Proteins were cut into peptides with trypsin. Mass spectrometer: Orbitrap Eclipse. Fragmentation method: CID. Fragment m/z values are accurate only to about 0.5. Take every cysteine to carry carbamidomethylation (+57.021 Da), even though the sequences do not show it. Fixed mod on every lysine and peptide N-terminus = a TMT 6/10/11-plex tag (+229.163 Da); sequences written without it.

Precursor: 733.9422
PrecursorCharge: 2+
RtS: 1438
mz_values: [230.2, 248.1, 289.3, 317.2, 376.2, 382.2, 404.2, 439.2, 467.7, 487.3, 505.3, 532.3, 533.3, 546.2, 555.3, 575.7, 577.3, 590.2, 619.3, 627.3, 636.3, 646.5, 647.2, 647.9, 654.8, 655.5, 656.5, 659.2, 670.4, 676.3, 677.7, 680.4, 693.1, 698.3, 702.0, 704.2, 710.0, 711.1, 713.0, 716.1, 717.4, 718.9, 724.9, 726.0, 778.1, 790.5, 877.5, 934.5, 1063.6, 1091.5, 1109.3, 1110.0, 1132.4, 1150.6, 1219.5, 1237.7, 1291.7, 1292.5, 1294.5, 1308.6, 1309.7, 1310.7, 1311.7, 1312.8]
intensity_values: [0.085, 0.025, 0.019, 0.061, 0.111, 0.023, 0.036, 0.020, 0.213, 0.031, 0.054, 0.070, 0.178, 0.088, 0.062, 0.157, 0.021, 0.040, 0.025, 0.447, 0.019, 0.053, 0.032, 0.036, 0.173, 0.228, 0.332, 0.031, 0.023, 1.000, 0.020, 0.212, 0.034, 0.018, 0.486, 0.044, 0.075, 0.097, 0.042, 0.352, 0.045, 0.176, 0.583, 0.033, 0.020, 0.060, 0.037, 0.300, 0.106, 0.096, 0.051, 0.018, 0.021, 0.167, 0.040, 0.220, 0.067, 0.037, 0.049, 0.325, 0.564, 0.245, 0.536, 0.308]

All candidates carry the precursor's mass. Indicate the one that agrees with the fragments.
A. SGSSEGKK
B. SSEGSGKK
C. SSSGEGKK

B, peptide SSEGSGKK. Count the b and y ions that match: 8 for A, 17 for B and 11 for C.

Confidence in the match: 0.99
Assignments: prec-H2O²⁺ (724.9), y5 (934.5), y5²⁺ (467.7), b3 (533.3), y7 (1150.6), y7²⁺ (575.7), y1 (376.2), y6 (1063.6), b7 (1091.5), b7²⁺ (546.2), y6²⁺ (532.3), b1 (317.2), y3 (790.5), a3 (505.3), b4 (590.2), y4 (877.5), b2 (404.2), b5-H2O (659.2), a1 (289.3)